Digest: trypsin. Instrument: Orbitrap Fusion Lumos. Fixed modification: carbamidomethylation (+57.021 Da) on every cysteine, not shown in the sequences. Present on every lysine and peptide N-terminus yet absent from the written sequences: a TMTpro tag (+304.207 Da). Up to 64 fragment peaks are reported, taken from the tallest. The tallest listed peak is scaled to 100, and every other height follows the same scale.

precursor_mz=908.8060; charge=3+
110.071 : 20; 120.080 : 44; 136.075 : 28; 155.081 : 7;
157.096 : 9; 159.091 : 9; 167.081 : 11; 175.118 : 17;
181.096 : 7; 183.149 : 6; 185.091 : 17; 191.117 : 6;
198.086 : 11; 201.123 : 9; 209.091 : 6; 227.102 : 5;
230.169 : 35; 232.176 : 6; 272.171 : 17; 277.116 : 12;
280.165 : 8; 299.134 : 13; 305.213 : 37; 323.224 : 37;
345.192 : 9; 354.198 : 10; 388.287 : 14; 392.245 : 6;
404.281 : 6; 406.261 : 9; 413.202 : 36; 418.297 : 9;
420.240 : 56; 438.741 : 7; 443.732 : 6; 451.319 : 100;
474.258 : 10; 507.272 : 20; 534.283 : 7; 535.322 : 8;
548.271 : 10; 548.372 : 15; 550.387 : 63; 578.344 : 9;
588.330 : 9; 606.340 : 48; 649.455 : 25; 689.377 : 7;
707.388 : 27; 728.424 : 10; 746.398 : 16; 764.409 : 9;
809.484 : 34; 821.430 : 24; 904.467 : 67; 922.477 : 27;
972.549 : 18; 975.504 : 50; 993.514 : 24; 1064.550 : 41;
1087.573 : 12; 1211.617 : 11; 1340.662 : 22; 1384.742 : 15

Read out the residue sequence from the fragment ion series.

In neutral form, the 3+ precursor at m/z 908.8060 has a mass of 2723.396 Da.

y series read C-terminus first; origin at water plus a proton (19.018):
y1 451.319: +432.301 = K(+304.21)
y2 550.387: +99.068 = V
y3 649.455: +99.068 = V
y4 809.484: +160.029 = C(+57.02)
y5 972.549: +163.065 = Y
y6 1087.573: +115.024 = D
y? 1384.742: +297.169 = an unresolved gap
From the final y ion to the whole peptide (MH+): 1339.66 = an unresolved gap

b series, read from the N-terminus, starting from a proton (1.007):
b1 420.240: +419.233 = a gap consistent with D, after taking off the terminal +304.21
b2 507.272: +87.032 = S
b3 606.340: +99.068 = V
b4 707.388: +101.048 = T
b5 764.409: +57.021 = G
b6 821.430: +57.021 = G
b7 922.477: +101.047 = T
b8 993.514: +71.037 = A
b9 1064.550: +71.036 = A
b10 1211.617: +147.067 = F
b11 1340.662: +129.045 = E

Sequence with mass gaps: [419.233]SVTGGTAAFE[297.169]DYCVVK.

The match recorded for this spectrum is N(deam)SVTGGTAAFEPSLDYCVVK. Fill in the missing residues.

419.233 Da is (tmtpro)-N(deam), whose residues add up to 419.234.
297.169 Da is PSL, whose residues add up to 297.169.
Its calculated mass is 2723.397 Da, and the precursor gives 2723.396.

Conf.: 0.99
Interpreted peaks: 451.319 y1; 904.467 b7-18; 550.387 y2; 420.240 b1; 975.504 b8-18; 606.340 b3; 120.080 imm F; 1064.550 b9; 305.213 cleaved tag; 413.202 int PSLD; 809.484 y4; 136.075 imm Y; 922.477 b7; 707.388 b4; 649.455 y3; 993.514 b8; 821.430 b6; 1340.662 b11; 507.272 b2; 972.549 y5; 185.091 int PS; 746.398 b5-18; 1384.742 y9; 1087.573 y6; 277.116 int FE; 1211.617 b10; 167.081 int PS-18; 201.123 int VT; 588.330 b3-18; 157.096 int PS-28; 764.409 b5; 578.344 a3; 689.377 b4-18; 209.091 int EP-18; 392.245 a1; 227.102 int EP